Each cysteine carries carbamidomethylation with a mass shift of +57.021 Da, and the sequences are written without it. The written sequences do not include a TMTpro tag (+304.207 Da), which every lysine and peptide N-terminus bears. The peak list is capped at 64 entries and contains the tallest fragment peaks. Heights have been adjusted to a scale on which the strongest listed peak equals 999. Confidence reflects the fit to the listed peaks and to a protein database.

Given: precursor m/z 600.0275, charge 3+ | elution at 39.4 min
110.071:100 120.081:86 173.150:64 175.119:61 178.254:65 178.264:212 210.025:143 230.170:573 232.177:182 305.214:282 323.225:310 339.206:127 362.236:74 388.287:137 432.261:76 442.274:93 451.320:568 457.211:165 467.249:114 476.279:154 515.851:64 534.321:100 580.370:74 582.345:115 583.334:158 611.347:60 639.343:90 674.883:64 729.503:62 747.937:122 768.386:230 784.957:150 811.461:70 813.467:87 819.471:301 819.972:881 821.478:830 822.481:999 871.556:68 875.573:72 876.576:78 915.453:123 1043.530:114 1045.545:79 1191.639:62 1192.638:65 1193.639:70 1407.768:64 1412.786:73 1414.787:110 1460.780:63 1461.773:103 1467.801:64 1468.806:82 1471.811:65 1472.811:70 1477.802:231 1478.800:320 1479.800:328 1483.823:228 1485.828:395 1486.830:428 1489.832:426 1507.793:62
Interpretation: GNYEFKK 90%
Modifications: only the fixed ones
Formula: C65[13C]21H135N13[15N]6O21
Precursor error: +0.0 ppm
Backbone bonds with an ion: 6 of 6
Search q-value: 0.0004
Order taken from the database: none
Interpreted peaks: 120.081 (imm(F)), 305.214 (cleaved tag), 362.236 (b1), 451.320 (y1), 476.279 (b2), 515.851 (y3²⁺), 580.370 (y4²⁺), 611.347 (a3), 639.343 (b3), 768.386 (b4), 915.453 (b5)

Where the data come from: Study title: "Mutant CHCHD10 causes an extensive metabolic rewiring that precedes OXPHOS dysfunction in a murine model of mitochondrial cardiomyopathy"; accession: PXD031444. Species sampled: Mus musculus. Experimental condition: material: heart. Proteins were proteolysed with trypsin. Spectra were acquired by HCD fragmentation; the instrument was Orbitrap Fusion Lumos.